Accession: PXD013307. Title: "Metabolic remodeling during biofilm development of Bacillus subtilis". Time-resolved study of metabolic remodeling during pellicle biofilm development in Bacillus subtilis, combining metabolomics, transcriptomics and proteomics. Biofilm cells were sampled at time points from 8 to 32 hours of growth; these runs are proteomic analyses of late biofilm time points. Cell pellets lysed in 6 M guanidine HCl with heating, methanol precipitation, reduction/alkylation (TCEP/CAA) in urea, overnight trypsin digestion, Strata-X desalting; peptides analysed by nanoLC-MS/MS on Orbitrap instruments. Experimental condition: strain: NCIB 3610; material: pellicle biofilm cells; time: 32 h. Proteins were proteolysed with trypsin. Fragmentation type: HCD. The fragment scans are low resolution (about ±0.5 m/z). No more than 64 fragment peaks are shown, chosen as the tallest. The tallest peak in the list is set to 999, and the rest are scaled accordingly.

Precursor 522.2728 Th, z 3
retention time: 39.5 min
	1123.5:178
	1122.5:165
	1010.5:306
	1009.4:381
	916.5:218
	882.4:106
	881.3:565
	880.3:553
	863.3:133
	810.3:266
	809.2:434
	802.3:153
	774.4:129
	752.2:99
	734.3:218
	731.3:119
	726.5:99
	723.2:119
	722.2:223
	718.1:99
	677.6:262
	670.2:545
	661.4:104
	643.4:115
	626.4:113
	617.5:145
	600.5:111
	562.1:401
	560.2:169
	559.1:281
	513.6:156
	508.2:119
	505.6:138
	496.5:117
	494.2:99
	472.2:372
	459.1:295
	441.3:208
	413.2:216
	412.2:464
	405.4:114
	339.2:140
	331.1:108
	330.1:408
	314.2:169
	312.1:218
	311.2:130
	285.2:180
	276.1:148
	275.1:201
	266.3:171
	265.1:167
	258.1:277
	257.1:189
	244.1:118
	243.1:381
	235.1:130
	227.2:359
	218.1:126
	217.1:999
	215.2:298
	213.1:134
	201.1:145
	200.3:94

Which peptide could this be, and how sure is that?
{"LISELEASYFHQK": "99%"}

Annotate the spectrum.
b2 (227.2) | y2-H2O (257.1) | y2-NH3 (258.1) | y2 (275.1) | b3 (314.2) | y6²⁺ (405.4) | y3 (412.2) | y8²⁺ (505.6) | y4 (559.1) | y9²⁺ (562.1) | y10²⁺ (626.4) | y11²⁺ (670.2) | y5 (722.2) | y5+i (723.2) | y12²⁺ (726.5) | y6 (809.2) | y6+i (810.3) | y7 (880.3) | y8 (1009.4) | y8+i (1010.5) | y9 (1122.5)

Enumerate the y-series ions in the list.
y2, y3, y4, y5, y6, y7, y8, y9, y10, y11 and y12.

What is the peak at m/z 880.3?
Ion y7 is the peak at m/z 880.3: the last 7 residues (ASYFHQK), charge 1+.

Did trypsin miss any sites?
No missed sites.

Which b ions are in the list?
b2 and b3.